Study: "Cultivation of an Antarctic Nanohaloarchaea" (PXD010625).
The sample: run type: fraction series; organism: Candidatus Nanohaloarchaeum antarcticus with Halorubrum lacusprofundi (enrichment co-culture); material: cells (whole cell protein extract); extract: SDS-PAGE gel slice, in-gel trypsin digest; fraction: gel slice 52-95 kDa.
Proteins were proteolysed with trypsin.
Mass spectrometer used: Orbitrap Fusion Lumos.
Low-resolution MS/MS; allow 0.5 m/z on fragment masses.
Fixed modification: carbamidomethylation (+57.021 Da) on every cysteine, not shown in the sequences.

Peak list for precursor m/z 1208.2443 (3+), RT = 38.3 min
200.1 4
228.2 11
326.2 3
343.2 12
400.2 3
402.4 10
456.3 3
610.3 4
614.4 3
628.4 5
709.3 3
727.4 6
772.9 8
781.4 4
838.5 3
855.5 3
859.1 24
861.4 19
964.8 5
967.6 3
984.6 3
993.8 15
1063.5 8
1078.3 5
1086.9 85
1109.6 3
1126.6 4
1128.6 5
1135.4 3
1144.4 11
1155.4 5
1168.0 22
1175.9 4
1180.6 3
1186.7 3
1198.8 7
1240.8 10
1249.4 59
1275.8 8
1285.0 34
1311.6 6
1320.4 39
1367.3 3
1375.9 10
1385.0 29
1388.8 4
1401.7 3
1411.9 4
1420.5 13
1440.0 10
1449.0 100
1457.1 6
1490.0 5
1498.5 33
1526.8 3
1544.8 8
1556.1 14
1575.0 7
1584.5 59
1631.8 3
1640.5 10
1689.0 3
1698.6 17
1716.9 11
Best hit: NLDIGDVGAEAAPIDWGPDGDRLLVSDNTEDLNR (confidence 99%)
PTMs: none | Calculated mass: 3621.7183 Da | Precursor mass error: -2.0 ppm | Explained intensity: 81% | Backbone bonds with an ion: 19 of 33 | Observed mass: 3621.711 Da | Stretches of unproven order: N1-L2, P13-I14, W16-D19, G20-D21, L23-V25, S26-D27, N28-D31, L32-R34
Ions assigned: y3 402.4 | y7 861.4 | y9 1063.5 | y12 1388.8 | y13 1544.8 | y13^2+ 772.9 | y15 1716.9 | y15^2+ 859.1 | y19^2+ 1086.9 | y20^2+ 1144.4 | y22^2+ 1249.4 | y23^2+ 1285.0 | y24^2+ 1320.4 | y25^2+ 1385.0 | y26^2+ 1420.5 | y27^2+ 1449.0 | y28^2+ 1498.5 | y29^2+ 1556.1 | y30^2+ 1584.5 | y32^2+ 1698.6 | b2 228.2 | b3 343.2 | b4 456.3 | b7 727.4 | b9 855.5 | b12 1126.6 | y13-H2O 1526.8 | y25-H2O^2+ 1375.9 | y27-H2O^2+ 1440.0 | y31-H2O^2+ 1631.8 | b3-NH3 326.2 | b6-H2O 610.3 | b7-H2O 709.3 | b9-NH3 838.5 | b10-NH3 967.6 | a2 200.1